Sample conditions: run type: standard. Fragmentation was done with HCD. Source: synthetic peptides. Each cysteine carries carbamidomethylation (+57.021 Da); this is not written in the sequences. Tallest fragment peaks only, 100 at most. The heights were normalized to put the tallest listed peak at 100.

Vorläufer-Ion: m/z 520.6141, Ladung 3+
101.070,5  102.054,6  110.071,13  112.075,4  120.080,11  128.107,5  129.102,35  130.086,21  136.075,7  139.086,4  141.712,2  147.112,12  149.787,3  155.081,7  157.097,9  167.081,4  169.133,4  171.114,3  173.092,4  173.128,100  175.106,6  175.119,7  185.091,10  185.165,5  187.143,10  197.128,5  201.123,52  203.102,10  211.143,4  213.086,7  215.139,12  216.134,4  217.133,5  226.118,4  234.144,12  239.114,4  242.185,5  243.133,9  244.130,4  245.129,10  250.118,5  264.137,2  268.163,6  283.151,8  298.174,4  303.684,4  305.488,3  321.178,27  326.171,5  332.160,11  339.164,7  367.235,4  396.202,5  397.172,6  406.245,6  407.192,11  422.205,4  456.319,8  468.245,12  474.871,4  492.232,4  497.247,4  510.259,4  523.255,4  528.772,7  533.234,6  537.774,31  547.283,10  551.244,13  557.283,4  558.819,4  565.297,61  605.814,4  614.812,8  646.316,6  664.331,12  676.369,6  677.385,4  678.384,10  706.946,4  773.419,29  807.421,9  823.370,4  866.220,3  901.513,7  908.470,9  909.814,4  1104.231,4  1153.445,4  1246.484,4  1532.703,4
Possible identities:
  TVIPGSPTEIPFSSK [almost certain]
Modified residues: none
Elemental formula: C71H114N16O23
Error: -2.4 ppm
Share of listed intensity explained: 62%
Residues whose order the peaks leave open: T1-V2, I3-P7
Matched peaks: immonium E at 102.054 | immonium F at 120.080 | y1-H2O at 129.102 | y1-NH3 at 130.086 | y1 at 147.112 | internal-PG at 155.081 | internal-SP-CO at 157.097 | internal-SP-H2O at 167.081 | a2 at 173.128 | internal-SP at 185.091 | b2 at 201.123 | internal-IP at 211.143 | internal-EI-CO at 215.139 | y2-H2O at 216.134 | internal-PF-CO at 217.133 | y2 at 234.144 | internal-EI at 243.133 | internal-PF at 245.129 | internal-IPG at 268.163 | y5++ at 283.151 | y3 at 321.178 | internal-PFS at 332.160 | internal-PGSP at 339.164 | internal-VIPG at 367.235 | y4 at 468.245 | y10-H2O++ at 537.774 | y5-H2O at 547.283 | y5 at 565.297 | y12-H2O++ at 614.812 | y6 at 678.384 | y7 at 807.421 | y8 at 908.470